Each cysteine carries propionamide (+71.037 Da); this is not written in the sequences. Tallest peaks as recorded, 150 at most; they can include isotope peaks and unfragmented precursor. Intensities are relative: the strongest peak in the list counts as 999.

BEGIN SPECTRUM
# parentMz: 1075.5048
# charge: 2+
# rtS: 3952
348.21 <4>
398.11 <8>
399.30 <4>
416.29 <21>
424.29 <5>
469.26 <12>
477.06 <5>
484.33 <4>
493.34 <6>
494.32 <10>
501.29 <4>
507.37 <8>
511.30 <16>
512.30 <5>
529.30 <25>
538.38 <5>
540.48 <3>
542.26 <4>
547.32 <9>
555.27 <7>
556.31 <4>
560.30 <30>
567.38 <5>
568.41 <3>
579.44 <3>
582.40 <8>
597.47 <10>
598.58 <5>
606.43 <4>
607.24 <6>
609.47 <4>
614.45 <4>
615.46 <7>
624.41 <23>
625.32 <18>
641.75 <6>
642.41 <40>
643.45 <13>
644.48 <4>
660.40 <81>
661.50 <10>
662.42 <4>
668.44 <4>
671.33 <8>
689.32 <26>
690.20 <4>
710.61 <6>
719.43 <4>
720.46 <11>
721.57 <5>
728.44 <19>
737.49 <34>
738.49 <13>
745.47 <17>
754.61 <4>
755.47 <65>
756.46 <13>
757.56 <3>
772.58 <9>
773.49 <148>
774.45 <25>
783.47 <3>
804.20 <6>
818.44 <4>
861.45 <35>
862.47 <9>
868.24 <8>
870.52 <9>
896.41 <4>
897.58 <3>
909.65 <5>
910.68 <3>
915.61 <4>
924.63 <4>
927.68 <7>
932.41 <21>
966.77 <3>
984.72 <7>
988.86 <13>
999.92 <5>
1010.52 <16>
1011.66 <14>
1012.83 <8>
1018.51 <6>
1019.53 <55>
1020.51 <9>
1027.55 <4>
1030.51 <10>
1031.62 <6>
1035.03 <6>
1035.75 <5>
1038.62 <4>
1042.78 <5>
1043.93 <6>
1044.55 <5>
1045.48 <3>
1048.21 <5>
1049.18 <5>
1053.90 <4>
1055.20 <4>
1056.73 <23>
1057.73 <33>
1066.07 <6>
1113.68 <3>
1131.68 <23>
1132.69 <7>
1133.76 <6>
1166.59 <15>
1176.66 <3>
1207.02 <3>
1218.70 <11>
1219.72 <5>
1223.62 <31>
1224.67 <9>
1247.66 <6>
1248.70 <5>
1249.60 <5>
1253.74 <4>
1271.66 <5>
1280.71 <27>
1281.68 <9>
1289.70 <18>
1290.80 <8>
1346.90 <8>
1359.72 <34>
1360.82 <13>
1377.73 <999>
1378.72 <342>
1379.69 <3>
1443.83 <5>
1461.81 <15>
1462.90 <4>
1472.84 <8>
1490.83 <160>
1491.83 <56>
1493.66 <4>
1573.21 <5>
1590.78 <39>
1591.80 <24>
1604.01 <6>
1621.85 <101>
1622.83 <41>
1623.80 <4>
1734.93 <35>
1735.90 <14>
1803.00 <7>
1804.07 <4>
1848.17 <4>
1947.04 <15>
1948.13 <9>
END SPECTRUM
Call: SSQIIMLPGGFSAGDEPDGSGK
ID confidence: 99%
Modifications: none
Mass error: -2.2 ppm
Intensity explained: 75%
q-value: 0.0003
Source protein: Phosphoribosylformylglycinamidine synthase (purL, Q18CW3)
Residues: 1058-1079
Protein's organism: Clostridioides difficile
Neutral mass: 2148.995 Da
Order not fixed by the main ion series: S1-I4, G10-F11, G14-D15, P17-K22
Peak annotations: 1377.73 (y15), 1378.72 (y15 M+1), 1490.83 (y16), 773.49 (b7), 1621.85 (y17), 660.40 (b6), 755.47 (b7-H2O), 1491.83 (y16 M+1), 1019.53 (y11), 1622.83 (y17 M+1), 642.41 (b6-H2O), 1590.78 (b16), 861.45 (y9), 1734.93 (y18), 1359.72 (y15-H2O), 1223.62 (y13), 560.30 (y6), 1280.71 (y14), 689.32 (y7), 529.30 (b5), 774.45 (b7 M+1), 1591.80 (b16 M+1), 1131.68 (b11), 416.29 (b4), 932.41 (y10), 1735.90 (y18 M+1), 1360.82 (y15-H2O M+1), 661.50 (b6 M+1), 1020.51 (y11 M+1), 1224.67 (y13 M+1), 862.47 (y9 M+1), 1281.68 (y14 M+1), 1132.69 (b11 M+1), 690.20 (y7 M+1)

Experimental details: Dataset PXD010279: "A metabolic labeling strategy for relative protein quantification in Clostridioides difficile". The sample analysed here came from Clostridioides difficile 630. Experimental condition: strain: 630Δerm; material: cells; extract: cytosolic protein fraction; medium: brain heart infusion (BHI) complex medium; time: late exponential phase; internal standard: 15N-labelled cells grown on 15N-CDCM. Proteins were cut into peptides with trypsin. The instrument was LTQ Orbitrap Velos, and the fragmentation method was CID. Expect fragment mass errors of up to 0.5 m/z.